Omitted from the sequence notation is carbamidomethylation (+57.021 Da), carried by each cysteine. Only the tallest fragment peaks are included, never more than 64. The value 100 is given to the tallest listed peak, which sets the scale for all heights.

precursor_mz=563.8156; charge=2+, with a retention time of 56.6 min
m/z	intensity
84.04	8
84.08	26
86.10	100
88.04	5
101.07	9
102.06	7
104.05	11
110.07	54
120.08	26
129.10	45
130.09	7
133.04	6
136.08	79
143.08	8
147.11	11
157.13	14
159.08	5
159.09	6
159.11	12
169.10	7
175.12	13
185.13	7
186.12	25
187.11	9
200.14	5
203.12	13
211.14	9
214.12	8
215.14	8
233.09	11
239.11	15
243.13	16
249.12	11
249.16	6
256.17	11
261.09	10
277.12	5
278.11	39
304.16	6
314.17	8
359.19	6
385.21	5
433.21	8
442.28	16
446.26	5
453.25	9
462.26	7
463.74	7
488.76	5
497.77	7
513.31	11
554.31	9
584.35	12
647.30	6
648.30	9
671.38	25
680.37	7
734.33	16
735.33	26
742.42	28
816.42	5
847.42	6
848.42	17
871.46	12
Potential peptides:
1) AALEASAAPIGR | 0.99
Modified residues: none
Molecular formula: C48H83N15O16
Calculated monoisotopic mass: 1125.6142 Da
Bonds covered: 8 of 11
Interpreted peaks: 175.12: y1 | 442.28: y4 | 513.31: y5 | 584.35: y6 | 671.38: y7 | 742.42: y8 | 871.46: y9 | 143.08: b2 | 256.17: b3 | 385.21: b4 | 314.17: int. ALE | 84.04: imm. E-H2O | 86.10: imm. L/I | 102.06: imm. E

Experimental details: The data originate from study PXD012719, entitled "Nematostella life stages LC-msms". The biological source of the sample is Nematostella vectensis. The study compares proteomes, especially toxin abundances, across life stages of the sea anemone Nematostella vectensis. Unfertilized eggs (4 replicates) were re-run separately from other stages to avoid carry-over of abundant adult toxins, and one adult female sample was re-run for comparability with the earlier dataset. The digestion used trypsin. Acquired on Q Exactive with HCD.